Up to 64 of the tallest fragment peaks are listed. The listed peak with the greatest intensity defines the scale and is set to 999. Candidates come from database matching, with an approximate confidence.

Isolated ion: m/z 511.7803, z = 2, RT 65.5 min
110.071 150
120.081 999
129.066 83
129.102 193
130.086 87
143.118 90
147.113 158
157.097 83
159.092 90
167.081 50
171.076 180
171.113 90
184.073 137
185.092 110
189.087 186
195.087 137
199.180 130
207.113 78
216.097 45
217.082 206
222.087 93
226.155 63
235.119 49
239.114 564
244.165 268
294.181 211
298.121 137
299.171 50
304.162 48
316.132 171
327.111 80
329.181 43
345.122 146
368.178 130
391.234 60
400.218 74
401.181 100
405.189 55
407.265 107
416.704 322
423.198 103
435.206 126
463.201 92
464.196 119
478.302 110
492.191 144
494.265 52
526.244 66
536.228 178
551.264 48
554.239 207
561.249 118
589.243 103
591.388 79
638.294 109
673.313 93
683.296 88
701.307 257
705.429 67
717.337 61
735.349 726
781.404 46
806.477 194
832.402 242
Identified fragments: 120.081 imm(F); 129.102 y1-H2O; 130.086 y1-NH3; 147.113 y1; 189.087 a2; 217.082 b2; 294.181 y2; 299.171 int(NLA); 329.181 int(TNL); 400.218 int(TNLA); 407.265 y3; 478.302 y4; 591.388 y5; 705.429 y6; 806.477 y7
Suggested sequence: TDTNLAIFK
ID confidence: high, 99%
Competing matches: -
Elemental formula: C46H75N11O15
Mass error: +1.6 ppm
Share of listed intensity explained: 29%
Backbone bonds with an ion: 7 of 8
Protein: Aspartate--tRNA ligase, cytoplasmic (A0A0F7SGA7)
Position in protein: 245-253
Protein's organism: Phaffia rhodozyma
Neutral mass: 1021.546 Da
Order taken from the database: T1-D2
Looks chimeric with: THPSMFPPSC(cam)FPK, 3+, precursor 511.57. Ions: 239.114 b2; 244.165 y2; 391.234 y3; 423.198 b4; 551.264 y4; 554.239 b5; 638.294 y5; 701.307 b6; 735.349 y6; 832.402 y7

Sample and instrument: The material is from Phaffia rhodozyma. Experimental condition: strain: CBS 6938; genotype: wild type; material: cells; time: 12 h culture; extract: K-ε-GG ubiquitin remnant peptide enrichment. Enzyme used for proteolysis: trypsin. The measurements used Q Exactive HF-X as the mass spectrometer and HCD for fragmentation.